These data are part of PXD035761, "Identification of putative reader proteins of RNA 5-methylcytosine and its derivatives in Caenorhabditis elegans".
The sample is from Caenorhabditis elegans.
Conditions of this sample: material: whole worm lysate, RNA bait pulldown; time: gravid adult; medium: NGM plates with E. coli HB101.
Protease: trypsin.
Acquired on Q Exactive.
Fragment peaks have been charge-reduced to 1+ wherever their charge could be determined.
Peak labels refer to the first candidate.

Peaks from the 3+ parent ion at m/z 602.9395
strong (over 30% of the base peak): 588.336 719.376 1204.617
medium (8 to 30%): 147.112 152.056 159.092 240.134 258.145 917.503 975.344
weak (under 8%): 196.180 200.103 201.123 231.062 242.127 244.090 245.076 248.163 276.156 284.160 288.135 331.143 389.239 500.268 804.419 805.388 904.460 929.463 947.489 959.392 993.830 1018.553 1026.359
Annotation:
147.112 → y1
240.134 → b2-H2O
258.145 → b2
276.156 → y2
331.143 → MAQ internal
389.239 → y3
500.268 → y4-NH3
588.336 → y5
719.376 → y6
947.489 → y8
975.344 → b8
Assignment: EKEDNEDDLMAQLEK
Confidence in the match: confident
Calculated mass: 1805.7989 Da
Matched intensity: 40%
Protein match: Probable pre-mRNA-splicing factor ATP-dependent RNA helicase mog-5 (mog-5, Q09530)
Location: 121-135
Species: Caenorhabditis elegans
Observed mass: 1805.797 Da